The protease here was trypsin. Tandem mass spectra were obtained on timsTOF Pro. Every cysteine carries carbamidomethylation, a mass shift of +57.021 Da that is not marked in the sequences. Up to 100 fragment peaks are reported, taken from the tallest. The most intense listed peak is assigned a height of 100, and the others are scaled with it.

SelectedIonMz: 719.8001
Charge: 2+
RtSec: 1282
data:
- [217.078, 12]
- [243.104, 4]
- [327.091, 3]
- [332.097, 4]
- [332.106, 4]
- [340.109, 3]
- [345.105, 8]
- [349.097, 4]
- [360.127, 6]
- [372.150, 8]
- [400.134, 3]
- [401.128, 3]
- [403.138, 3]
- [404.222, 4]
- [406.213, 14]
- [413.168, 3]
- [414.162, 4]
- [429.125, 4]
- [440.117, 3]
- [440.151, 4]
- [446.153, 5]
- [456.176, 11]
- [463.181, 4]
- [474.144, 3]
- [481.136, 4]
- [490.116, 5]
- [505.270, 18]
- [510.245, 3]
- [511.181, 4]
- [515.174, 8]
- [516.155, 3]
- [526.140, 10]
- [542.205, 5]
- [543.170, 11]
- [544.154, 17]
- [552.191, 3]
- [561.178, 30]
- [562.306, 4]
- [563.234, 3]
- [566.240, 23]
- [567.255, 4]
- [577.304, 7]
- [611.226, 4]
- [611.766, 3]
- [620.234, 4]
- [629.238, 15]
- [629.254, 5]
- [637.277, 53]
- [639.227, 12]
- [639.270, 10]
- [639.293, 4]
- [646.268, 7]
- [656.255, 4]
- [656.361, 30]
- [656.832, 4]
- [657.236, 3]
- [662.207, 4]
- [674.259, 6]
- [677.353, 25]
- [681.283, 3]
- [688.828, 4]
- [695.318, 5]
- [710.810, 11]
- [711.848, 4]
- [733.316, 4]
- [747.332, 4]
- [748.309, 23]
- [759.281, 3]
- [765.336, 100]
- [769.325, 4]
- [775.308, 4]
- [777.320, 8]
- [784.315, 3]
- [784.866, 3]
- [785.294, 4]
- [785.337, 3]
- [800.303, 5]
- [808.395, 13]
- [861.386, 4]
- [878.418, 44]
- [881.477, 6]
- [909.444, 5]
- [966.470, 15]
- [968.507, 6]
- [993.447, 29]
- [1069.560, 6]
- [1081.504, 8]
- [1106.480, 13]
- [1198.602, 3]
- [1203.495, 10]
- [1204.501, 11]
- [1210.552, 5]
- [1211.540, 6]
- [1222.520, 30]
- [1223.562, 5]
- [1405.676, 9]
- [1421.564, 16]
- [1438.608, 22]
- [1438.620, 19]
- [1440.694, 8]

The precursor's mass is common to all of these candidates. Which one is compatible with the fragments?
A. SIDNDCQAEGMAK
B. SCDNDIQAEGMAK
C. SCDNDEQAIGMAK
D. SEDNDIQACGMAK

D; SEDNDIQACGMAK. Matches among the b and y ions: 1 for A, 1 for B, 1 for C and 13 for D.

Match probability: 99%
Assigned peaks: 217.078 is b2 | 332.106 is b3 | 345.105 is int. DND | 349.097 is int. CGM | 406.213 is y4 | 429.125 is b4-NH3 | 446.153 is b4 | 474.144 is int. EDND | 543.170 is b5-H2O | 544.154 is b5-NH3 | 561.178 is b5 | 566.240 is y5 | 611.766 is y11(2+) | 637.277 is y6 | 646.268 is a6 | 656.255 is b6-H2O | 657.236 is b6-NH3 | 674.259 is b6 | 748.309 is y7-NH3 | 765.336 is y7 | 784.315 is b7-H2O | 785.294 is b7-NH3 | 861.386 is y8-NH3 | 878.418 is y8 | 993.447 is y9 | 1204.501 is y11-H2O | 1222.520 is y11
Apparently also in the isolation window: VEEDGTMTATATGR [z=2] - 404.222 is y4 | 505.270 is y5 | 677.353 is y7 | 808.395 is y8 | 909.444 is y9 | 966.470 is y10